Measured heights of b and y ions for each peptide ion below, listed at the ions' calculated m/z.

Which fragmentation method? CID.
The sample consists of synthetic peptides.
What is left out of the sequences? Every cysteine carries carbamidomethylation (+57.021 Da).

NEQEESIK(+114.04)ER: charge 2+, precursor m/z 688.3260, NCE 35
244.093 11 b(2)
304.162 27 y(2)
372.151 21 b(3)
373.711 2 y(5)++
438.233 2 y(6)++
501.194 25 b(4)
502.754 1 y(7)++
536.749 2 b(8)++
546.299 100 y(3)
566.783 24 y(8)++
601.270 2 b(9)++
630.237 21 b(5)
631.305 48 y(9)++
659.383 40 y(4)
717.269 7 b(6)
746.416 81 y(5)
830.353 11 b(7)
875.458 62 y(6)
1004.501 59 y(7)
1072.491 12 b(8)
1132.559 29 y(8)
1201.533 8 b(9)

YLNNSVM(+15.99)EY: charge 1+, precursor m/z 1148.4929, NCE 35
391.198 6 b(3)
458.159 39 y(3)
505.241 16 b(4)
557.228 25 y(4)
592.273 24 b(5)
644.260 14 y(5)
691.341 65 b(6)
758.303 35 y(6)
838.376 35 b(7)
872.345 65 y(7)
967.419 100 b(8)
985.430 6 y(8)

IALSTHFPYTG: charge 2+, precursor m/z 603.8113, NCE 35
177.087 5 y(2)
185.128 5 b(2)
298.213 5 b(3)
340.150 4 y(3)
361.169 1 y(6)++
385.245 3 b(4)
434.240 6 b(8)++
437.203 14 y(4)
486.292 3 b(5)
511.751 39 y(9)++
515.771 15 b(9)++
547.269 6 y(10)++
566.295 100 b(10)++
584.271 12 y(5)
623.351 11 b(6)
721.330 5 y(6)
770.420 22 b(7)
822.378 9 y(7)
867.472 6 b(8)
909.410 29 y(8)
1022.494 33 y(9)
1030.536 59 b(9)
1093.531 6 y(10)

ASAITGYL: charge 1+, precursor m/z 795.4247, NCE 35
295.165 3 y(2)
343.198 2 b(4)
352.187 2 y(3)
444.245 9 b(5)
453.234 17 y(4)
501.267 12 b(6)
566.318 7 y(5)
637.356 4 y(6)
664.330 100 b(7)

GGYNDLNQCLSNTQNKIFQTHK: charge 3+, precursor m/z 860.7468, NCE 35
278.114 3 b(3)
385.219 2 y(3)
387.219 2 y(6)++
392.156 2 b(4)
451.266 2 y(7)++
507.183 5 b(5)
508.288 5 y(8)++
513.278 3 y(4)
572.317 3 y(9)++
620.267 7 b(6)
622.841 8 y(10)++
660.346 8 y(5)
679.862 6 y(11)++
723.378 32 y(12)++
734.310 3 b(7)
773.430 10 y(6)
779.920 27 y(13)++
901.525 2 y(7)
923.965 33 y(15)++
960.947 5 b(17)++
980.987 100 y(16)++
1015.568 2 y(8)
1022.400 1 b(9)
1034.481 1 b(18)++
1037.529 51 y(17)++
1095.042 51 y(18)++
1098.511 3 b(19)++
1135.484 4 b(10)
1143.627 9 y(9)
1149.034 2 b(20)++
1152.063 27 y(19)++
1217.564 8 b(21)++
1222.516 3 b(11)
1233.595 2 y(20)++
1244.675 2 y(10)
1336.559 1 b(12)

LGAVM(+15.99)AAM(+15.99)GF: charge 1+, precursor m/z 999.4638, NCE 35
341.218 1 b(4)
370.143 11 y(3)
441.180 7 y(4)
488.254 21 b(5)
512.217 13 y(5)
559.291 36 b(6)
630.328 78 b(7)
659.253 64 y(6)
758.321 22 y(7)
777.363 100 b(8)
829.358 9 y(8)
834.385 50 b(9)
886.380 5 y(9)

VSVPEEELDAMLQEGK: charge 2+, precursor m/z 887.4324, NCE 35
333.177 2 y(3)
461.235 2 y(4)
574.320 5 y(5)
641.314 1 b(6)
705.360 4 y(6)
744.848 100 y(13)++
770.357 2 b(7)
776.397 5 y(7)
794.382 16 y(14)++
837.898 1 y(15)++
891.424 1 y(8)
998.468 2 b(9)
1004.508 5 y(9)
1133.551 3 y(10)
1262.593 3 y(11)
1391.636 2 y(12)
1488.689 9 y(13)

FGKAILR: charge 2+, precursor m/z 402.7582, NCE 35
175.119 24 y(1)
202.618 4 b(4)++
205.097 5 b(2)
288.203 13 y(2)
300.713 42 y(5)++
315.702 2 b(6)++
329.224 37 y(6)++
333.192 9 b(3)
472.324 100 y(4)
517.313 5 b(5)
600.419 12 y(5)
630.397 6 b(6)
657.441 15 y(6)

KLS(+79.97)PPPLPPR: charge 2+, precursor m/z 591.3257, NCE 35
175.119 3 y(1)
242.186 10 b(2)
272.172 18 y(2)
290.184 1 y(5)++
338.711 5 y(6)++
350.675 2 b(6)++
369.224 17 y(3)
387.237 30 y(7)++
407.217 11 b(7)++
409.185 8 b(3)
455.744 2 b(8)++
470.736 9 y(8)++
482.309 4 y(4)
504.270 3 b(9)++
506.237 7 b(4)
527.278 10 y(9)++
579.361 10 y(5)
676.414 6 y(6)
773.467 100 y(7)
813.427 18 b(7)
910.480 2 b(8)
940.465 5 y(8)
1007.533 2 b(9)
1053.549 3 y(9)

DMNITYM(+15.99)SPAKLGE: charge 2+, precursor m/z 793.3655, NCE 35
247.075 5 b(2)
318.166 25 y(3)
361.118 24 b(3)
424.713 2 y(8)++
446.261 31 y(4)
474.202 24 b(4)
506.244 2 y(9)++
517.298 5 y(5)
556.768 10 y(10)++
575.249 20 b(5)
613.310 8 y(11)++
614.351 47 y(6)
634.786 27 b(11)++
670.332 43 y(12)++
691.328 63 b(12)++
701.383 51 y(7)
719.839 93 b(13)++
735.852 34 y(13)++
738.313 16 b(6)
848.418 36 y(8)
885.348 29 b(7)
972.380 33 b(8)
1011.482 46 y(9)
1069.433 2 b(9)
1112.529 100 y(10)
1140.470 24 b(10)
1225.613 11 y(11)
1268.565 65 b(11)
1339.656 6 y(12)
1381.649 28 b(12)
1438.671 5 b(13)

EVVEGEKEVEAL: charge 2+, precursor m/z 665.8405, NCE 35
203.139 9 y(2)
229.118 10 b(2)
328.187 8 b(3)
332.182 8 y(3)
386.198 1 b(7)++
409.219 2 y(7)++
431.250 5 y(4)
437.729 3 y(8)++
450.719 4 b(8)++
457.229 11 b(4)
500.253 8 b(9)++
502.251 5 y(9)++
514.251 5 b(5)
551.785 13 y(10)++
560.293 7 y(5)
564.775 30 b(10)++
600.293 100 b(11)++
601.319 63 y(11)++
643.293 47 b(6)
688.388 16 y(6)
771.388 8 b(7)
817.430 9 y(7)
874.452 30 y(8)
900.431 13 b(8)
999.499 36 b(9)
1003.494 21 y(9)
1102.563 13 y(10)
1128.542 50 b(10)
1199.579 10 b(11)
1201.631 6 y(11)

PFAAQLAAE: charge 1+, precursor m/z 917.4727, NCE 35
316.166 6 b(3)
387.203 9 b(4)
515.261 26 b(5)
531.277 5 y(5)
602.314 3 y(6)
628.345 52 b(6)
673.352 2 y(7)
699.382 65 b(7)
770.420 100 b(8)

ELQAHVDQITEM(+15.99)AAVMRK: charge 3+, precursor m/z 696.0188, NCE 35
243.134 1 b(2)
302.684 1 y(5)++
303.214 2 y(2)
338.202 4 y(6)++
339.682 2 b(6)++
371.193 3 b(3)
397.196 1 b(7)++
411.720 1 y(7)++
434.254 7 y(3)
442.230 2 b(4)
476.241 8 y(8)++
517.767 2 b(9)++
526.765 10 y(9)++
533.323 14 y(4)
568.291 10 b(10)++
579.289 5 b(5)
583.307 5 y(10)++
604.360 18 y(5)
632.812 8 b(11)++
647.336 13 y(11)++
675.397 100 y(6)
678.357 62 b(6)
704.850 4 y(12)++
706.330 3 b(12)++
741.848 7 b(13)++
754.384 15 y(13)++
777.367 4 b(14)++
793.384 4 b(7)
822.432 26 y(7)
826.901 5 b(15)++
858.432 27 y(15)++
892.421 2 b(16)++
921.442 10 b(8)
922.461 18 y(16)++
951.475 5 y(8)
970.472 7 b(17)++
1034.526 8 b(9)
1052.523 4 y(9)
1165.607 2 y(10)
1264.617 2 b(11)